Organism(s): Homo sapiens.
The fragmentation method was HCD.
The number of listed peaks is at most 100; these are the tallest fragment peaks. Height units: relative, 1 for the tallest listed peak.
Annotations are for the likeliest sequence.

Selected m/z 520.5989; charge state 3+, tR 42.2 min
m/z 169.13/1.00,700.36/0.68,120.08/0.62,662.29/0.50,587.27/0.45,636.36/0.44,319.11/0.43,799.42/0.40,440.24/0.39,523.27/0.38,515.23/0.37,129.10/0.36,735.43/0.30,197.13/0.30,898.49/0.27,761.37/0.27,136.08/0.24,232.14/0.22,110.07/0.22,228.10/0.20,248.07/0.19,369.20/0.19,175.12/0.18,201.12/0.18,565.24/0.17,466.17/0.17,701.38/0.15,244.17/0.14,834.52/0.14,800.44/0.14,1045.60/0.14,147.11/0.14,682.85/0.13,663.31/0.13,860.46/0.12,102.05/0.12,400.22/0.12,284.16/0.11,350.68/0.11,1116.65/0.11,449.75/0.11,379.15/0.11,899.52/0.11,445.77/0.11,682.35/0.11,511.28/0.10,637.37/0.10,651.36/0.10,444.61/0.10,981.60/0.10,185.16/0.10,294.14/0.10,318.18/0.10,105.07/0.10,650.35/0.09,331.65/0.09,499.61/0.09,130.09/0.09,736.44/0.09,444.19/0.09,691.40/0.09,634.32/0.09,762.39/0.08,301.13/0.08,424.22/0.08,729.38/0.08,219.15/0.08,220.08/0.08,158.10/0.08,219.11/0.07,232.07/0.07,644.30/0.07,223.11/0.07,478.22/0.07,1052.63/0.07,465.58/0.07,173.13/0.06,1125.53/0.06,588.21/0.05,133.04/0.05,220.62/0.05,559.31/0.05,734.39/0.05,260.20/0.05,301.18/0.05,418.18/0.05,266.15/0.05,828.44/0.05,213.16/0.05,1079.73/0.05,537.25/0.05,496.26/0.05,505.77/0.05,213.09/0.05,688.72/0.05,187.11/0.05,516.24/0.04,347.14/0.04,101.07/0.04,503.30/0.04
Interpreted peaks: 175.12 (y1 +R) | 232.14 (y2 +G) | 369.20 (y3 +H) | 440.24 (y4 +A) | 220.62 (y4²⁺) | 587.27 (y5 +M(+15.99)) | 294.14 (y5²⁺) | 700.36 (y6 +L) | 350.68 (y6²⁺) | 799.42 (y7 +V) | 400.22 (y7²⁺) | 898.49 (y8 +V) | 449.75 (y8²⁺) | 197.13 (b2 +PV) | 284.16 (b3 +S) | 444.19 (b4 +C(+57.02)) | 515.23 (b5 +A) | 662.29 (b6 +F) | 761.37 (b7 +V) | 523.27 (y5-CH4SO) | 636.36 (y6-CH4SO) | 735.43 (y7-CH4SO) | 266.15 (b3-H2O) | 644.30 (b6-H2O) | 169.13 (a2) | 185.16 (int(VL-CO)) | 187.11 (int(VS)) | 213.16 (int(VL)) | 219.11 (int(AF)) | 220.08 (int(SC(+57.02)-CO)) | 232.07 (int(C(+57.02)A)) | 248.07 (int(SC(+57.02))) | 318.18 (int(AFV)) | 319.11 (int(SC(+57.02)A)) | 347.14 (int(VSC(+57.02))) | 379.15 (int(C(+57.02)AF)) | 418.18 (int(VSC(+57.02)A)) | 478.22 (int(C(+57.02)AFV)) | 110.07 (imm H) | 120.08 (imm F) | 133.04 (imm C(cam))
Peptide: PVSC(+57.02)AFVVLM(+15.99)AHGR
Posterior probability: 99%
Runners-up: none found
Calculated mass: 1558.7748 Da | Mass error: +0.0 ppm | Protein's organism: Homo sapiens | Neutral mass: 1558.775 Da